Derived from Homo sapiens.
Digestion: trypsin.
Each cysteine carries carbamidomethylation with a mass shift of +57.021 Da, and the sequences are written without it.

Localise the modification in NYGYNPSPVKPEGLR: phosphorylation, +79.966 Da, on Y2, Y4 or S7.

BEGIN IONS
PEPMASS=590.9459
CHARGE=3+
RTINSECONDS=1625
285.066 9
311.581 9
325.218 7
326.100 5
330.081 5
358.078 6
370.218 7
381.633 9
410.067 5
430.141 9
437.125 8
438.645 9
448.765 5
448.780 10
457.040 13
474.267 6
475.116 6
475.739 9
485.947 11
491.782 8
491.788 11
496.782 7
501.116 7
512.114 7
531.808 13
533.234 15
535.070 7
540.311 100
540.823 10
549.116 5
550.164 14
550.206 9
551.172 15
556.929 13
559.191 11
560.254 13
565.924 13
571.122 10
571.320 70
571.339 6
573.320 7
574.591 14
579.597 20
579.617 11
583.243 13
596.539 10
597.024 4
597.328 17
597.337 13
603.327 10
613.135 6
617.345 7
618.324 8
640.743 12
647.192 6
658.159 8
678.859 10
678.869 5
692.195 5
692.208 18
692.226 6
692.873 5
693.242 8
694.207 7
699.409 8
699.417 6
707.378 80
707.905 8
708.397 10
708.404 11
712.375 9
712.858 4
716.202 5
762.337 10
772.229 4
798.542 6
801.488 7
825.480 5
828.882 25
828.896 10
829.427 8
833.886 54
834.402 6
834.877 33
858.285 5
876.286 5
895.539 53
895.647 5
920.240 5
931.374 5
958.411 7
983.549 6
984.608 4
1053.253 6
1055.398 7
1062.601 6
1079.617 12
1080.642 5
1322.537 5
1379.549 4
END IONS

For b2 at 358.078, y12++ at 678.869 and y13++ at 707.378, Y2 gives a match and placement on Y4 gives none. Ion(s) y10++ at 540.311, b5 at 692.208 and y13++ at 707.378: match for Y2, no match for S7. Modification site Y2, peptide NY[Phospho]GYNPSPVKPEGLR.

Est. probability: 99%
What each peak is: y4 = 474.27 | y5 = 571.32 | y6 = 699.42 | y8 = 895.54 | y9++ = 491.79 | y10 = 1079.62 | y10++ = 540.31 | y11++ = 597.34 | y12++ = 678.87 | y13++ = 707.38 | y14++ = 828.90 | b2 = 358.08 | b5 = 692.21 | b7 = 876.29 | y10-NH3 = 1062.60 | y10-NH3++ = 531.81 | b6-NH3 = 772.23 | b7-H2O = 858.29 | b9-NH3 = 1055.40 | a2 = 330.08